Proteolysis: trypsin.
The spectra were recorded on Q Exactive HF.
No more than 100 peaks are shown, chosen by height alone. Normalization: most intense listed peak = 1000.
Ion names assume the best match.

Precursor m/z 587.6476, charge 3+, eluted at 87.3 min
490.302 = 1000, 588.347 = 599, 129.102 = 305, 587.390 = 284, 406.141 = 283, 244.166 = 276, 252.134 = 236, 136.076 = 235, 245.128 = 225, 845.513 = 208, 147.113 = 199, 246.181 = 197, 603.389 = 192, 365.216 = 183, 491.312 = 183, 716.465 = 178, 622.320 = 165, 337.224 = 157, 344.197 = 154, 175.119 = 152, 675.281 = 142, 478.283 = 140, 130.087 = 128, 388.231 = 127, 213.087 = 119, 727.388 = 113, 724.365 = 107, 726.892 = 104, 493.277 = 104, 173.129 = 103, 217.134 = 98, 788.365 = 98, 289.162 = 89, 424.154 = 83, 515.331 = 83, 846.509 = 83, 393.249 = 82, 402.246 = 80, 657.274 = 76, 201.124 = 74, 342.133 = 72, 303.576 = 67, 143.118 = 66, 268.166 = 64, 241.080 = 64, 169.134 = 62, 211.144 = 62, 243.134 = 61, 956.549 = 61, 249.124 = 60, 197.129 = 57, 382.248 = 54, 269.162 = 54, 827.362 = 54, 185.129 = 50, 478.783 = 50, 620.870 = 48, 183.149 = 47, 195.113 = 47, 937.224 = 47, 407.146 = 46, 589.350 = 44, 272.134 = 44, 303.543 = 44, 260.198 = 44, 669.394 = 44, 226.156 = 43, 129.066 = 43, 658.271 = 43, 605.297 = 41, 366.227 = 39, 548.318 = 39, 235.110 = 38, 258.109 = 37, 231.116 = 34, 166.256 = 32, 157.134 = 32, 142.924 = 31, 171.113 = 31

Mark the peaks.
129.102 y1-H2O | 130.087 y1-NH3 | 147.113 y1 | 197.129 y3++ | 246.181 y2 | 249.124 a2 | 252.134 PPG internal | 268.166 PGL internal | 344.197 PFV internal | 365.216 PPGL internal | 393.249 y3 | 406.141 b3-H2O | 407.146 b3-H2O isotope | 424.154 b3 | 478.283 y8-H2O++ | 478.783 y8-H2O++ isotope | 490.302 y4 | 493.277 PPGLQ internal | 603.389 y5 | 620.870 y11++ | 622.320 PPGLQE internal | 657.274 b6-H2O | 669.394 y12++ | 675.281 b6 | 716.465 y6 | 724.365 b7-CH4SO | 788.365 b7 | 845.513 y7 | 846.509 y7 isotope | 956.549 y8-NH3

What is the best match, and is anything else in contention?
* EFM[Oxidation]PPGLQELIPFVK - near certain, 99%

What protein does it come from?
Serine--tRNA ligase, cytoplasmic (SARS1, Q9GMB8), residues 458 to 472.

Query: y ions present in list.
y1, y2, y3, y4, y5, y6, y7, y11 and y12.